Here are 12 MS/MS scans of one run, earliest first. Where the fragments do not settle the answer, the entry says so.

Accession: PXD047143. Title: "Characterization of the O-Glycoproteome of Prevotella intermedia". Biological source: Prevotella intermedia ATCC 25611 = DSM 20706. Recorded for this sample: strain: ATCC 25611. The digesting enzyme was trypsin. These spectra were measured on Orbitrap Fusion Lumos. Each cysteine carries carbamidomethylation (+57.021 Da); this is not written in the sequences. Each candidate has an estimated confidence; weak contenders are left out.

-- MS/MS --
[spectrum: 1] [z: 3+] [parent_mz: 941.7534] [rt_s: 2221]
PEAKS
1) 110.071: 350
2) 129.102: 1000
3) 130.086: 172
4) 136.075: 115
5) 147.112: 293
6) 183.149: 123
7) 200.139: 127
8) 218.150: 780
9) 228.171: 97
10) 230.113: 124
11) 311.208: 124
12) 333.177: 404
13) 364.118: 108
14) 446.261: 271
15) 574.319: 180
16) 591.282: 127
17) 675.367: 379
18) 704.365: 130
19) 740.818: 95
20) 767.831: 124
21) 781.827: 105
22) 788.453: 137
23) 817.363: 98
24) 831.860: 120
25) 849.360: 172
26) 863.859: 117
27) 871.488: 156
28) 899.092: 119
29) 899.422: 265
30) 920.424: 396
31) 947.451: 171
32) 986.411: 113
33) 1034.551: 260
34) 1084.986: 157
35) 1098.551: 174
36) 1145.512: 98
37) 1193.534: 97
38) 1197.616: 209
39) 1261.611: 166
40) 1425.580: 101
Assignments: 147.112 is y(1)+ +K | 218.150 is y(2)+ +A | 333.177 is y(3)+ +D | 446.261 is y(4)+ +L | 574.319 is y(5)+ +Q | 675.367 is y(6)+ +T | 788.453 is y(7)+ +I | 1098.551 is y(9)+ +YM(ox) | 1261.611 is y(10)+ +Y | 228.171 is b(2)+ +KV | 1425.580 is b(12)+ | 781.827 is b(13)++ +H | 129.102 is y(1)-H2O+ | 130.086 is y(1)-NH3+ | 200.139 is y(2)-H2O+ | 871.488 is y(8)-CH4SO+ | 1034.551 is y(9)-CH4SO+ | 1197.616 is y(10)-CH4SO+ | 920.424 is precursor-CH4SO+++ | 230.113 is TQ internal | 110.071 is immonium H | 136.075 is immonium Y
Candidate: KVMSELQDM(diox)DESHYYM(ox)ITQLDAK 0.45; or KVM(diox)SELQDMDESHYYM(ox)ITQLDAK 0.35
The fragments leave the site open.

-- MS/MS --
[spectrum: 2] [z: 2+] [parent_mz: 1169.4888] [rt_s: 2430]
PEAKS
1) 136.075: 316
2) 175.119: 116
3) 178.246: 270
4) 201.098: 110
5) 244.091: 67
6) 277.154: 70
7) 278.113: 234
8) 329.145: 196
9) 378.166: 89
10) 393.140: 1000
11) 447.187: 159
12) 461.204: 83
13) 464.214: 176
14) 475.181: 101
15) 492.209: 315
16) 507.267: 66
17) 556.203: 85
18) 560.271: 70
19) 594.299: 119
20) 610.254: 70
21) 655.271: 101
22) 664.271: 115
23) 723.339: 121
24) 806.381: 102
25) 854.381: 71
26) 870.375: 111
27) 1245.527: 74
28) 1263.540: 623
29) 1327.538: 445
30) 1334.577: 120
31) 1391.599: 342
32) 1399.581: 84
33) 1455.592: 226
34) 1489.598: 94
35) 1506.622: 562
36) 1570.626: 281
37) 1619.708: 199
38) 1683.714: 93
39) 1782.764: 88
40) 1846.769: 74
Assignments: 175.119 is y(1)+ +R | 507.267 is y(4)+ +GQF | 594.299 is y(5)+ +S | 723.339 is y(6)+ +E | 854.381 is y(7)+ +M | 1327.538 is y(11)+ | 664.271 is y(11)++ | 1455.592 is y(13)+ +GA | 1570.626 is y(14)+ +N(deam) | 1683.714 is y(15)+ +I | 1846.769 is y(16)+ +Y | 278.113 is b(2)+ +YN | 393.140 is b(3)+ +D | 492.209 is b(4)+ +V | 655.271 is b(5)+ +Y | 1263.540 is y(11)-CH4SO+ | 1334.577 is y(12)-CH4SO+ | 1391.599 is y(13)-CH4SO+ | 1506.622 is y(14)-CH4SO+ | 1619.708 is y(15)-CH4SO+ | 1782.764 is y(16)-CH4SO+ | 475.181 is b(4)-NH3+ | 464.214 is a(4)+ | 244.091 is N(deam)GA internal | 277.154 is YI internal | 329.145 is NDV internal | 378.166 is DVY internal | 136.075 is immonium Y
Candidate: YNDVYIN(deam)GAPM(ox)NDMESGQFR 0.65; or YNDVYIN(deam)GAPMNDM(ox)ESGQFR 0.30
The fragments leave the site open.

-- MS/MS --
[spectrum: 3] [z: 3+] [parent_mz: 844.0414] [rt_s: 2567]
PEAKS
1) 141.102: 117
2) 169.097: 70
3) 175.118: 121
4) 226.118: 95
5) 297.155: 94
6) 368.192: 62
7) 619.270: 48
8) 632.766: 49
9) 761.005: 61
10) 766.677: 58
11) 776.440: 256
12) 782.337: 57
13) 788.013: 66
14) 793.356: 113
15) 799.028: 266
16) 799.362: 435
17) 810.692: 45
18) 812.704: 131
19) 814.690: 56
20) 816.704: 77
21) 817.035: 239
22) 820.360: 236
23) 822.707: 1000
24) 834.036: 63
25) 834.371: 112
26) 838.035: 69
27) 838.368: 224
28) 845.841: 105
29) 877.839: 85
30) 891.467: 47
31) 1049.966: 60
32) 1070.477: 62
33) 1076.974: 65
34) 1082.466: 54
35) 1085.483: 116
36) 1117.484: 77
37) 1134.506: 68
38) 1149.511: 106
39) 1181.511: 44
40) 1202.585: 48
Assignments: 175.118 is y(1)+ +R | 776.440 is y(6)+ | 891.467 is y(7)+ +D | 1117.484 is y(19)++ | 1181.511 is y(20)++ +Q | 788.013 is y(20)+++ | 820.360 is y(21)+++ +P | 169.097 is b(2)+ +AP | 297.155 is b(3)+ +Q | 368.192 is b(4)+ +A | 1202.585 is y(10)-CH4SO+ | 1085.483 is y(19)-CH4SO++ | 1149.511 is y(20)-CH4SO++ | 141.102 is a(2)+ | 822.707 is precursor-CH4SO+++ | 838.035 is precursor-H2O+++ | 838.368 is precursor-NH3+++
Candidate: APQANNAFVSPEM(ox)NNDFVQNLR + a calcium ion in place of two protons (+37.947 Da) (site open) 0.40

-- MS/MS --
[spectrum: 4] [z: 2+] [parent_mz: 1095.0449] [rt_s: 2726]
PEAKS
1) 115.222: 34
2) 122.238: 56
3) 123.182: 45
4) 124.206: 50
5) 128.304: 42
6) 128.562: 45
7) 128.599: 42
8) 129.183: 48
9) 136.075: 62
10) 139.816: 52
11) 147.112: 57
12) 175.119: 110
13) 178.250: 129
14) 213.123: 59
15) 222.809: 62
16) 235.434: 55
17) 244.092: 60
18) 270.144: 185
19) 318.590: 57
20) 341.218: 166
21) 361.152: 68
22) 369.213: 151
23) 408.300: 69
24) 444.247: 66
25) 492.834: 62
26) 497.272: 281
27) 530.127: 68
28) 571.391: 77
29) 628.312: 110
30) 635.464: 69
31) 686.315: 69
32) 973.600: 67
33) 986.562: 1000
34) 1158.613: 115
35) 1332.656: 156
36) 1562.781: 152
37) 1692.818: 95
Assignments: 175.119 is y(1)+ +R | 571.391 is y(5)+ | 986.562 is y(10)+ | 1158.613 is y(12)+ +GD | 1692.818 is y(17)+ | 213.123 is b(2)+ +(+26)-VS | 270.144 is b(3)+ +G | 369.213 is b(4)+ +V | 497.272 is b(5)+ +Q | 628.312 is b(6)+ +M | 341.218 is a(4)+ | 361.152 is QMT internal
Candidate: (+26)-VSGVQMTQSSGDPGSSSGILIR 0.40

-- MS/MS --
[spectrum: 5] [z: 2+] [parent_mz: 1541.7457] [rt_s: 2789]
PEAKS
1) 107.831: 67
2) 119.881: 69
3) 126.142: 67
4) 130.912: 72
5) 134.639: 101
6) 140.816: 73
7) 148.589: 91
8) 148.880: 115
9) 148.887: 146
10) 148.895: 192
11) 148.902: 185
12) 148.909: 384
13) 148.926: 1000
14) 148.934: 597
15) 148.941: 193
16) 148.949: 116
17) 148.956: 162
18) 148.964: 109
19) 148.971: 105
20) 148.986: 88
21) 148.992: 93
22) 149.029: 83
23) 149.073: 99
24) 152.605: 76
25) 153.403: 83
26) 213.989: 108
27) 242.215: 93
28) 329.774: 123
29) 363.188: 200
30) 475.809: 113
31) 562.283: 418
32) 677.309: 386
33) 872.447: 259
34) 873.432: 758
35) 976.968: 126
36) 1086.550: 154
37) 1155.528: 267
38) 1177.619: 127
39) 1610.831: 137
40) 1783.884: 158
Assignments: 363.188 is y(3)+ +SEK | 562.283 is y(5)+ +AQ | 677.309 is y(6)+ +N(deam) | 873.432 is y(8)+ +PV | 1086.550 is y(10)+ +NV | 1155.528 is b(9)+
Candidate: IITDYRDYDVLIEGNTDNVPVN(deam)AQSEK 0.55

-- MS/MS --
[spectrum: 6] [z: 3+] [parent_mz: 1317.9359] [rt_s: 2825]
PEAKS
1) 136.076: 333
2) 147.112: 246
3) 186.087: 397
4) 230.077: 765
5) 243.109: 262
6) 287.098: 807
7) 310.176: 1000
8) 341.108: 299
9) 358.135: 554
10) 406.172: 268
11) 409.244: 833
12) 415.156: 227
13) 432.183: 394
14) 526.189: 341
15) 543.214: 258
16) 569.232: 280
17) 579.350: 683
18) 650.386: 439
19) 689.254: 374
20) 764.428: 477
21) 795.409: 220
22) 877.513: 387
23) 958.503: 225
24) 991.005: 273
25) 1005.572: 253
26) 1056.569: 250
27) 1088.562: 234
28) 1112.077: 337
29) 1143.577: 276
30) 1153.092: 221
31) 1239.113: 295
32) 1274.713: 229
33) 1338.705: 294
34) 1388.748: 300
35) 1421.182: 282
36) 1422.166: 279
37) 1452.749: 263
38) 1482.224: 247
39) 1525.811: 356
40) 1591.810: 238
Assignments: 147.112 is y(1)+ +K | 310.176 is y(2)+ +Y | 409.244 is y(3)+ +V | 579.350 is y(5)+ +GI | 650.386 is y(6)+ +A | 764.428 is y(7)+ +N | 877.513 is y(8)+ +L | 1005.572 is y(9)+ +Q | 1338.705 is y(12)+ +SM(ox)V | 1452.749 is y(13)+ +N | 795.409 is y(14)++ +H | 1088.562 is y(19)++ | 1153.092 is y(20)++ +Q(deam) | 1239.113 is y(22)++ +GD | 1421.182 is y(25)++ +YSN | 230.077 is b(2)+ +ND | 287.098 is b(3)+ +G | 358.135 is b(4)+ +A | 415.156 is b(5)+ +G | 543.214 is b(6)+ +Q | 1274.713 is y(12)-CH4SO+ | 1388.748 is y(13)-CH4SO+ | 1525.811 is y(14)-CH4SO+ | 1056.569 is y(19)-CH4SO++ | 341.108 is b(4)-NH3+ | 526.189 is b(6)-NH3+ | 689.254 is b(7)-NH3+ | 186.087 is GQ internal | 243.109 is NAG internal | 406.172 is GQYG internal | 136.076 is immonium Y
Candidate: NDGAGQYGYNAYSNGDQ(deam)PVYNIHNSM(ox)VQLNAGIVYK 0.45; or NDGAGQYGYNAYSN(deam)GDQPVYNIHNSM(ox)VQLNAGIVYK 0.30; or NDGAGQYGYNAYSNGDQPVYN(deam)IHNSM(ox)VQLNAGIVYK 0.15
The fragments leave the site open.

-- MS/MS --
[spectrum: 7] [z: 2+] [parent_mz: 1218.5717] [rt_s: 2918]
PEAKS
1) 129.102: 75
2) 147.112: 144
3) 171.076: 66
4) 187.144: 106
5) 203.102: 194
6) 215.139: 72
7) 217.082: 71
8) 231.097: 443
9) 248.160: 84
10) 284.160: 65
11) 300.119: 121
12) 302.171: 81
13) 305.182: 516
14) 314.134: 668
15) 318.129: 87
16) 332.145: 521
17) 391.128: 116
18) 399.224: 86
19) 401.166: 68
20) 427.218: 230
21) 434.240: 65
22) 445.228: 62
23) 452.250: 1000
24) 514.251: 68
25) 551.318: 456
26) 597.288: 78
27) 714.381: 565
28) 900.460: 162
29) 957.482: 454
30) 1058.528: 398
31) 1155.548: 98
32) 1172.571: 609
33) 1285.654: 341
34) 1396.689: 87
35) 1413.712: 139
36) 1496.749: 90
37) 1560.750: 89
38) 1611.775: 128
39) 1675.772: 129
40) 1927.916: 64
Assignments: 147.112 is y(1)+ +K | 248.160 is y(2)+ +T | 305.182 is y(3)+ +G | 452.250 is y(4)+ +F | 551.318 is y(5)+ +V | 714.381 is y(6)+ +Y | 900.460 is y(7)+ +W | 957.482 is y(8)+ +G | 1058.528 is y(9)+ +T | 1172.571 is y(10)+ +N | 1285.654 is y(11)+ +L | 1413.712 is y(12)+ +Q | 1560.750 is y(13)+ +M(ox) | 1675.772 is y(14)+ +D | 231.097 is b(2)+ +SE(me) | 332.145 is b(3)+ +T | 445.228 is b(4)+ +I | 129.102 is y(1)-H2O+ | 434.240 is y(4)-H2O+ | 1155.548 is y(10)-NH3+ | 1396.689 is y(12)-NH3+ | 1496.749 is y(13)-CH4SO+ | 1611.775 is y(14)-CH4SO+ | 1927.916 is y(17)-CH4SO+ | 314.134 is b(3)-H2O+ | 427.218 is b(4)-H2O+ | 514.251 is b(5)-H2O+ | 203.102 is a(2)+ | 187.144 is TI-CO internal | 215.139 is TI internal | 284.160 is TIS-H2O internal | 302.171 is TIS internal | 391.128 is QDM(ox) internal
Candidate: SE(me)TISTQDM(ox)QLNTGWYVFGTK 0.85

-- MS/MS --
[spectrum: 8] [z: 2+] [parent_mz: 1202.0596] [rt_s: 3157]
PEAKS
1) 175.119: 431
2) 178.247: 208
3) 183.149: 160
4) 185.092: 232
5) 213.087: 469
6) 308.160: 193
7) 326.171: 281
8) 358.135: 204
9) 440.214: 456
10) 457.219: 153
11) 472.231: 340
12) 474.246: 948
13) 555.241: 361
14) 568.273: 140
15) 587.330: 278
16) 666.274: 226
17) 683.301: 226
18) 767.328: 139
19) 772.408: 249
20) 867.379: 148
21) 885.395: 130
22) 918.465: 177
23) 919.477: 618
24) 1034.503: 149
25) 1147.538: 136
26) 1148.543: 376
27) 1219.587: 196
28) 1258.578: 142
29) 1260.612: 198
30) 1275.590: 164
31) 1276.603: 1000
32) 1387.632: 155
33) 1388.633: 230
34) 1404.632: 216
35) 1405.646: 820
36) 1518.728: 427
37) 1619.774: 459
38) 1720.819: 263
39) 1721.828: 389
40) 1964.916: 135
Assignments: 175.119 is y(1)+ +R | 474.246 is y(3)+ +PW(ox) | 587.330 is y(4)+ +L | 772.408 is y(6)+ +GQ | 919.477 is y(7)+ +F | 1034.503 is y(8)+ +D | 1148.543 is y(9)+ +N | 1219.587 is y(10)+ +A | 1276.603 is y(11)+ +G | 1405.646 is y(12)+ +E | 1518.728 is y(13)+ +L | 1619.774 is y(14)+ +T | 1720.819 is y(15)+ +T | 213.087 is b(2)+ +DP | 326.171 is b(3)+ +I | 440.214 is b(4)+ +N | 555.241 is b(5)+ +D | 683.301 is b(6)+ +Q | 885.395 is b(8)+ +TT | 457.219 is y(3)-NH3+ | 1258.578 is y(11)-H2O+ | 1387.632 is y(12)-H2O+ | 1388.633 is y(12)-NH3+ | 308.160 is b(3)-H2O+ | 666.274 is b(6)-NH3+ | 767.328 is b(7)-NH3+ | 867.379 is b(8)-H2O+ | 185.092 is a(2)+ | 358.135 is NDQ internal | 568.273 is PINDQ internal | 1721.828 is y(15)+ isotope
Candidate: DPINDQTTLEGANDFGQLPW(ox)R 0.65; or DPINDQTTLEGANDFGQLP(ox)WR 0.05
The fragments leave the site open.

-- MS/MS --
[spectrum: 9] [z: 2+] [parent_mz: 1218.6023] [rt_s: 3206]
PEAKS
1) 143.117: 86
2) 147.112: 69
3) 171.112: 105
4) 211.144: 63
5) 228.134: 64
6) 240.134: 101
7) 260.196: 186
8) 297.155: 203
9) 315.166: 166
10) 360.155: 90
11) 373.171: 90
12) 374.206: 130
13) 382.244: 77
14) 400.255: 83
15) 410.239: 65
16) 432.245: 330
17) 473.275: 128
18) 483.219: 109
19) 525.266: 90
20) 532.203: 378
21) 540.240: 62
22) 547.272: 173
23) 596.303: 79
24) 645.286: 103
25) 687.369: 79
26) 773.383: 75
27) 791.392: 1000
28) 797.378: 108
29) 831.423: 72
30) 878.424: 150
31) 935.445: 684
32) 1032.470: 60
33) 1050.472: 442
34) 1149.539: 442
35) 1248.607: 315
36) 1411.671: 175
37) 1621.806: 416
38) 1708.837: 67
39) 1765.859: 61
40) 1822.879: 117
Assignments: 147.112 is y(1)+ +K | 260.196 is y(2)+ +I | 432.245 is y(4)+ +GD | 547.272 is y(5)+ +D | 791.392 is y(7)+ +PF | 878.424 is y(8)+ +S | 935.445 is y(9)+ +G | 1050.472 is y(10)+ +D | 1149.539 is y(11)+ +V | 1248.607 is y(12)+ +V | 1411.671 is y(13)+ +Y | 1621.806 is y(15)+ +PL | 1708.837 is y(16)+ +S | 1765.859 is y(17)+ +G | 1822.879 is y(18)+ +G | 171.112 is b(2)+ +GI | 228.134 is b(3)+ +G | 315.166 is b(4)+ +S | 773.383 is y(7)-H2O+ | 1032.470 is y(10)-H2O+ | 297.155 is b(4)-H2O+ | 410.239 is b(5)-H2O+ | 525.266 is b(6)-H2O+ | 596.303 is b(7)-H2O+ | 797.378 is b(10)-H2O+ | 143.117 is a(2)+ | 211.144 is PL internal | 360.155 is PFD internal | 373.171 is GSIN(deam) internal | 374.206 is PLY internal | 473.275 is PLYV internal | 532.203 is PFDGD internal | 645.286 is PFDGDI internal | 687.369 is PLYVVD internal
Candidate: GIGSIN(deam)AGGSPLYVVDGSPFDGDIK 0.85; or GIGSINAGGSPLYVVDGSPFDGDIK with an M+1 precursor 0.15
A deamidated peptide is hard to tell from a heavier isotope of the unmodified one.

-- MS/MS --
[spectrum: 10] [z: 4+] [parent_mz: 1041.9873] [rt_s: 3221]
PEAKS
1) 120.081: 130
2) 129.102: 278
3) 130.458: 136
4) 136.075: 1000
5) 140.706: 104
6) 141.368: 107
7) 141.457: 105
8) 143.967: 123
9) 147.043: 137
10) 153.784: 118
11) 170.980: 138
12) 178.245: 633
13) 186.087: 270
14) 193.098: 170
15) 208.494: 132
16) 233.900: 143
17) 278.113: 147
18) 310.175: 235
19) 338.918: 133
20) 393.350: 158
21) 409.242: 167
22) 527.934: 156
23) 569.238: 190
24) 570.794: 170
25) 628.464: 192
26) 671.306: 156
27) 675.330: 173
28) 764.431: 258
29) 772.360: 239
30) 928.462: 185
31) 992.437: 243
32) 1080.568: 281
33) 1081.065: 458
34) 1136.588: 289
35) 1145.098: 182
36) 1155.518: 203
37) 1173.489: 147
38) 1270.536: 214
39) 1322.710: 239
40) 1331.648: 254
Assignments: 310.175 is y(2)+ +YK | 409.242 is y(3)+ +V | 764.431 is y(7)+ | 1322.710 is y(12)+ | 1080.568 is y(19)++ | 1331.648 is y(24)++ | 772.360 is b(8)+ | 992.437 is b(10)+ +YG | 1155.518 is b(11)+ +Y | 129.102 is y(1)-H2O+ | 186.087 is GAG internal | 136.075 is immonium Y | 1081.065 is y(19)++ isotope
Candidate: TKNDGAGQYGYNAYSN(deam)GDQPVYNIHNSMVQLNAGIVYK 0.20; or TKNDGAGQYGYNAYSNGDQPVYNIHN(deam)SMVQLNAGIVYK 0.15; or TKNDGAGQYGYNAYSNGDQPVYN(deam)IHNSMVQLNAGIVYK 0.10
The fragments leave the site open.

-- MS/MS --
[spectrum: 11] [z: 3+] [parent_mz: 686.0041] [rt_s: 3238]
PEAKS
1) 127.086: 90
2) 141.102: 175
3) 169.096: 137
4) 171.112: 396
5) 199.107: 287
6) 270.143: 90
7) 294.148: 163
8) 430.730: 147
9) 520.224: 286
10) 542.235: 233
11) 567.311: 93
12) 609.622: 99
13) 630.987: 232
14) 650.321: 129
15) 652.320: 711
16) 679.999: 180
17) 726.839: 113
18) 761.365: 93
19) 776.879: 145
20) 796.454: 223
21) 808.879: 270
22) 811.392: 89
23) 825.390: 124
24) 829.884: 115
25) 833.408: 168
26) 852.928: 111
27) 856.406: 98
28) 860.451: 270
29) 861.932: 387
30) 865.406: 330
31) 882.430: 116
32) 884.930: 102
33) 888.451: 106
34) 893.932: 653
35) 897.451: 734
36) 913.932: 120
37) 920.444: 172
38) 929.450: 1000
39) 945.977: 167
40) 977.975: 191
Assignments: 294.148 is y(2)+ +M(ox)K | 650.321 is y(5)+ +NEI | 860.451 is y(7)+ +PI | 430.730 is y(7)++ | 808.879 is y(13)++ | 893.932 is y(15)++ +GL | 929.450 is y(16)++ +A | 977.975 is y(17)++ +P | 652.320 is y(17)+++ | 199.107 is b(2)+ +TP | 270.143 is b(3)+ +A | 796.454 is y(7)-CH4SO+ | 726.839 is y(12)-NH3++ | 776.879 is y(13)-CH4SO++ | 861.932 is y(15)-CH4SO++ | 884.930 is y(15)-H2O++ | 897.451 is y(16)-CH4SO++ | 920.444 is y(16)-H2O++ | 945.977 is y(17)-CH4SO++ | 171.112 is a(2)+ | 679.999 is precursor-H2O+++ | 141.102 is PA-CO internal | 169.096 is PA internal | 567.311 is PINEI internal
Candidate: TPAGLFTEVELPINEIM(ox)K, carrying a calcium ion in place of two protons (+37.947 Da) at an undetermined site 0.40

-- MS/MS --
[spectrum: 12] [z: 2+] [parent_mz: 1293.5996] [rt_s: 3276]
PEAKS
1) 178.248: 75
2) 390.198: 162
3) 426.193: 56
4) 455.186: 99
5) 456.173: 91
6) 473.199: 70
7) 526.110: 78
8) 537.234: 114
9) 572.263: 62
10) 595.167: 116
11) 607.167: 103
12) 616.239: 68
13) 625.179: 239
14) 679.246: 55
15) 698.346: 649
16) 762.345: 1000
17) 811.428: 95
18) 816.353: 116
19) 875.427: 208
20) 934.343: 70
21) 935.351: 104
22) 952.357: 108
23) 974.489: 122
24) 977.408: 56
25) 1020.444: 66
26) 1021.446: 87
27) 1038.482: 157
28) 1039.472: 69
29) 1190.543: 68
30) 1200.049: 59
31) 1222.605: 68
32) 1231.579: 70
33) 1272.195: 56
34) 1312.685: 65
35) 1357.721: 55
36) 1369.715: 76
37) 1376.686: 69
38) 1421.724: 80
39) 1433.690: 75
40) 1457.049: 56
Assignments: 390.198 is y(4)+ | 537.234 is y(5)+ +M(ox) | 762.345 is y(7)+ +PQ | 875.427 is y(8)+ +L | 1222.605 is y(11)+ +AIY | 526.110 is b(5)+ | 625.179 is b(6)+ +V | 952.357 is b(9)+ +VLD | 698.346 is y(7)-CH4SO+ | 811.428 is y(8)-CH4SO+ | 974.489 is y(9)-CH4SO+ | 607.167 is b(6)-H2O+ | 934.343 is b(9)-H2O+ | 616.239 is PQM(ox)GGE internal
Candidate: QSAADVVLDITPTAIYLPQM(ox)GGEK with an iron(III) ion in place of three protons (+52.911 Da) (unlocalised) 0.40